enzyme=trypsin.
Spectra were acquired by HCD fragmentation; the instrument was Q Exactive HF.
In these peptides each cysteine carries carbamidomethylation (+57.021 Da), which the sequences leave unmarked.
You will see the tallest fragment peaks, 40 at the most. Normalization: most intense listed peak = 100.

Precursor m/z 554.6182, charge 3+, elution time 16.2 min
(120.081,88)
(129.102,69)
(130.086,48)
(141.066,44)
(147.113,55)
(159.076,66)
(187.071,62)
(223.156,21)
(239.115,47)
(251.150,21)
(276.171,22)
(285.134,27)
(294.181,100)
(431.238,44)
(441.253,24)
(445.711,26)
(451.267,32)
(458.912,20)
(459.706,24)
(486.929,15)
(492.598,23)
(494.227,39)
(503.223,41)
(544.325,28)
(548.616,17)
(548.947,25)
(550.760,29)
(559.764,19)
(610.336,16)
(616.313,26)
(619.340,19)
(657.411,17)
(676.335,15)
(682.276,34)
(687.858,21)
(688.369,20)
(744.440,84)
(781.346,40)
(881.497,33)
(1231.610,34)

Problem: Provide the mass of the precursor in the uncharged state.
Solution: Computed: 1660.833 Da. Method: (m/z − 1.00728) × 3.

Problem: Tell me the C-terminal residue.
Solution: K = lysine.

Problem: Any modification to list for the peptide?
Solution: No modifications to list.

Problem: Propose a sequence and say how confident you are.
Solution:
#1 GETHEQVHSILHFK | 0.99

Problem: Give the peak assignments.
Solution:
ion	m/z
y2	294.181
immonium F	120.081
y6	744.440
y1-18	129.102
a2	159.076
b2	187.071
y1	147.113
y1-17	130.086
int. TH	239.115
y3	431.238
b9^2+	503.223
b7	781.346
b11	1231.610
b6	682.276
y7	881.497
int. HSIL	451.267
b10-18^2+	550.760
y4	544.325
int. HF	285.134
b11^2+	616.313
parent-17^3+	548.947
y7^2+	441.253
b8^2+	459.706
y12^3+	492.598
y2-18	276.171
int. LH	251.150
int. LH-28	223.156
y11^3+	458.912
y10^2+	619.340
b10^2+	559.764
parent-18^3+	548.616
y5	657.411
y10-18^2+	610.336